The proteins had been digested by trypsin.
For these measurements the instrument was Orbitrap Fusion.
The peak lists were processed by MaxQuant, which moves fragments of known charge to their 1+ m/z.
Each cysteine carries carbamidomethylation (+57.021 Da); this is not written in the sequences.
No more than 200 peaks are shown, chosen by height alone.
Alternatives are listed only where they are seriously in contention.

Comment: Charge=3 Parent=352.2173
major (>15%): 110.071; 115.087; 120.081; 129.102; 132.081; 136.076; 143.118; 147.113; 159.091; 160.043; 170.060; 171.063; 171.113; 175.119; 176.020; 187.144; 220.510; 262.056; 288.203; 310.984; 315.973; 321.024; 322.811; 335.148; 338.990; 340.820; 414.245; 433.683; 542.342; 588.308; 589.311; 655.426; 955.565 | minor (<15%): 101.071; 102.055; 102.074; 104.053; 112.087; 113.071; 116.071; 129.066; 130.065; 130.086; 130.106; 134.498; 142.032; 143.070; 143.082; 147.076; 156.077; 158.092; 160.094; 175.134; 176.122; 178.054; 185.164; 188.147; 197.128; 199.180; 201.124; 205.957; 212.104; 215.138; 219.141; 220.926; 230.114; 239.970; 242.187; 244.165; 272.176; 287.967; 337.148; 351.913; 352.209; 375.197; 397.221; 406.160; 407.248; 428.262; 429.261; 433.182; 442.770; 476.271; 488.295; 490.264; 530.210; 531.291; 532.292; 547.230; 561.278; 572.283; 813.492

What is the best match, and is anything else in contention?
VAAGTLKPAAR
Confidence: 0.99

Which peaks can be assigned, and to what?
112.087: R-NH3 immonium, 143.118: a2, 158.092: y1-NH3, 171.113: b2, 175.119: y1, 176.122: y1 iso1, 212.104: int. AGT-H2O, 230.114: int. AGT, 397.221: y4-NH3, 407.248: y8^2, 414.245: y4, 442.770: y9^2, 542.342: y5, 655.426: y6, 813.492: y8, 955.565: y10

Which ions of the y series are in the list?
y1, y4, y5, y6, y8, y9 and y10.

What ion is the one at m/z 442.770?
The peak at m/z 442.770 comes from y9^2, that is, the last 9 residues (AGTLKPAAR), charge 2+.

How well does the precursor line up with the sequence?
Against the calculated m/z of 352.2171, the error is +0.6 ppm.